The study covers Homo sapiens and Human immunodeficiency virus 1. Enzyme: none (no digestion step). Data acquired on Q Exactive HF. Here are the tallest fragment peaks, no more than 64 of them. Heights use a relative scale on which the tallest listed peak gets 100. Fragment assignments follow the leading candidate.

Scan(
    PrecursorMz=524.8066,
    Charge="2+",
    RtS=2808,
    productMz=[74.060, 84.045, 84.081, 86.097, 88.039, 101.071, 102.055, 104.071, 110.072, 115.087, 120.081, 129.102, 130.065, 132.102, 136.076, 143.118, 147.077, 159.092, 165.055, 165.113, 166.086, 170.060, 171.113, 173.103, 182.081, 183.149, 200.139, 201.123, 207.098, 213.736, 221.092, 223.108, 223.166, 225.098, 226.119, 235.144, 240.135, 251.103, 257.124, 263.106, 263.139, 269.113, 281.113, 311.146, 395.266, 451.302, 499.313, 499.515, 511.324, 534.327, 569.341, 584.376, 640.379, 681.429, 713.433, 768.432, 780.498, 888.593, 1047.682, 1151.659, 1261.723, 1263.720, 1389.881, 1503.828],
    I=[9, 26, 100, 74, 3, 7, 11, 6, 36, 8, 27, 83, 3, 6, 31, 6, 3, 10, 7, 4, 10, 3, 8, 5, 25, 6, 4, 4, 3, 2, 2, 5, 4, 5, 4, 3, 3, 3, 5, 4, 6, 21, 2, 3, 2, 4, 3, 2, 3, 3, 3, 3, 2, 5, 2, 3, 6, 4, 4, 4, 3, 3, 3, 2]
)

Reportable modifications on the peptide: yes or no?
No.

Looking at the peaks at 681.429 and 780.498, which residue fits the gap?
They sit 99.069 apart, and that matches valine (V) (residue mass 99.068).

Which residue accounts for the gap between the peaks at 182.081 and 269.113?
It works out to 87.032, which fits serine (S) (residue mass 87.032).

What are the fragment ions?
84.081 -> imm. K-NH3 | 136.076 -> imm. Y | 143.118 -> a2 | 171.113 -> b2 | 182.081 -> y1 | 251.103 -> y2-H2O | 269.113 -> y2 | 584.376 -> b6 | 681.429 -> b7 | 780.498 -> b8

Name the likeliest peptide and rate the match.
VAVKVSPVSY
Confidence: high, 99%

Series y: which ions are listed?
y1 and y2.

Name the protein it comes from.
Nuclear pore membrane glycoprotein 210 (NUP210, Q8TEM1, Homo sapiens), residues 1367 to 1376.

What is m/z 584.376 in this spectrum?
What appears at m/z 584.376 is b6, namely the first 6 residues (VAVKVS), charge 1+.

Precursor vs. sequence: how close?
The m/z should be 524.8055 in theory, so the error is +2.1 ppm.